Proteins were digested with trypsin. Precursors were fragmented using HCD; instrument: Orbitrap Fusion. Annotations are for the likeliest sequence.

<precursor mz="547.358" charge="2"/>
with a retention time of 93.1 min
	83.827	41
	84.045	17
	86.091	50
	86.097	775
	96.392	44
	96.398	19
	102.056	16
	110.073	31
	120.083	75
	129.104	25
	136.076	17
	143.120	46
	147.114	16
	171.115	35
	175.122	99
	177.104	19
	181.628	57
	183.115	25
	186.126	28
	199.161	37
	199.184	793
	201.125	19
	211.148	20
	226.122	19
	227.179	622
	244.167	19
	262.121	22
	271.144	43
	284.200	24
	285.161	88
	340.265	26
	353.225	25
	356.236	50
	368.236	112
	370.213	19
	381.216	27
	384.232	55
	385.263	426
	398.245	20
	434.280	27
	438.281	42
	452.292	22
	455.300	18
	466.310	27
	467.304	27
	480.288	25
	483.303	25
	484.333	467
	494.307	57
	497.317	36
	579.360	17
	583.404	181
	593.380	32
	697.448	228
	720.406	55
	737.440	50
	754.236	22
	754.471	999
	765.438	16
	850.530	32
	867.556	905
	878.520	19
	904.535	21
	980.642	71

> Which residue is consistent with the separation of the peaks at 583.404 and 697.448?
Spacing 114.044 -> asparagine (N), residue mass 114.043.

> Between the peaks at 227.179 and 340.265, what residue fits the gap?
Here the gap is 113.086, a match for leucine or isoleucine (L/I) with its residue mass of 113.084.

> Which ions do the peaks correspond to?
175.122 is y1 +R, 385.263 is y3 +PL, 484.333 is y4 +V, 583.404 is y5 +V, 697.448 is y6 +N, 754.471 is y7 +G, 867.556 is y8 +L, 434.280 is y8++, 980.642 is y9 +L, 227.179 is b2 +LL, 340.265 is b3 +L, 368.236 is y3-NH3, 467.304 is y4-NH3, 737.440 is y7-NH3, 850.530 is y8-NH3, 494.307 is b5-NH3, 593.380 is b6-NH3, 199.184 is a2, 143.120 is internal LG-CO, 171.115 is internal LG, 211.148 is internal PL, 271.144 is internal GNV, 284.200 is internal LLG, 285.161 is internal LGN, 370.213 is internal GNVV, 384.232 is internal LGNV, 398.245 is internal LLGN, 86.097 is immonium L/I

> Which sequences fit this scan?
1) LLLGNVVPLR (99%)

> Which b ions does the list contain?
b2 and b3.

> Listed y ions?
y1, y3, y4, y5, y6, y7, y8 and y9.